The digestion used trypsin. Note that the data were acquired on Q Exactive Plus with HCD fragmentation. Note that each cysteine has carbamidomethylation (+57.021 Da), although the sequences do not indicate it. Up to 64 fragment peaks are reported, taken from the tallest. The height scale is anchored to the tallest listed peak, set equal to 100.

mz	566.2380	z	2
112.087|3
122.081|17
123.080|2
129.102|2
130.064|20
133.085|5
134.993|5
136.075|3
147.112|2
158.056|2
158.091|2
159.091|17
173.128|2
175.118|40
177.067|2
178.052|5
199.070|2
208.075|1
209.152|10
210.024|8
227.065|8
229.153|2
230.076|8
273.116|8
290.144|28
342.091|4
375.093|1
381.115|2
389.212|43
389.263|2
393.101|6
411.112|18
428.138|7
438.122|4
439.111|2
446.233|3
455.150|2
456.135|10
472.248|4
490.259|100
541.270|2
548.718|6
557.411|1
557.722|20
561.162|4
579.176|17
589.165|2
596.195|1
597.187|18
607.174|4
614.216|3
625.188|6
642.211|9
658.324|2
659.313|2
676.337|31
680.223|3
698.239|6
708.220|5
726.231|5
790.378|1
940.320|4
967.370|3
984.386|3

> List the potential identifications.
(pyro)-QDDNWTVDR (very strong)

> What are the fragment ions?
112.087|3 imm. R-NH3
122.081|17 unknown
123.080|2 unknown
129.102|2 unknown
130.064|20 unknown
133.085|5 unknown
134.993|5 unknown
136.075|3 unknown
147.112|2 unknown
158.056|2 unknown
158.091|2 y1-NH3
159.091|17 imm. W
173.128|2 unknown
175.118|40 y1
177.067|2 unknown
178.052|5 unknown
199.070|2 a2
208.075|1 unknown
209.152|10 unknown
210.024|8 unknown
227.065|8 b2
229.153|2 unknown
230.076|8 int DN
273.116|8 y2-NH3
290.144|28 y2
342.091|4 b3
375.093|1 unknown
381.115|2 unknown
389.212|43 y3
389.263|2 unknown
393.101|6 unknown
411.112|18 unknown
428.138|7 a4
438.122|4 b4-H2O
439.111|2 b4-NH3
446.233|3 unknown
455.150|2 unknown
456.135|10 b4
472.248|4 y4-H2O
490.259|100 y4
541.270|2 unknown
548.718|6 unknown
557.411|1 unknown
557.722|20 p-NH3^2
561.162|4 unknown
579.176|17 unknown
589.165|2 unknown
596.195|1 unknown
597.187|18 unknown
607.174|4 unknown
614.216|3 a5
625.188|6 b5-NH3
642.211|9 b5
658.324|2 y5-H2O
659.313|2 y5-NH3
676.337|31 y5
680.223|3 unknown
698.239|6 unknown
708.220|5 unknown
726.231|5 b6-NH3
790.378|1 y6
940.320|4 b8-NH3
967.370|3 unknown
984.386|3 unknown

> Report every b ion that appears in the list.
b2, b3, b4 and b5.

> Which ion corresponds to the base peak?
Peak m/z 490.259 -> y4: the last 4 residues (TVDR), charge 1+.

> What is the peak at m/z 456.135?
The ion b4 accounts for m/z 456.135: the first 4 residues (QDDN), charge 1+.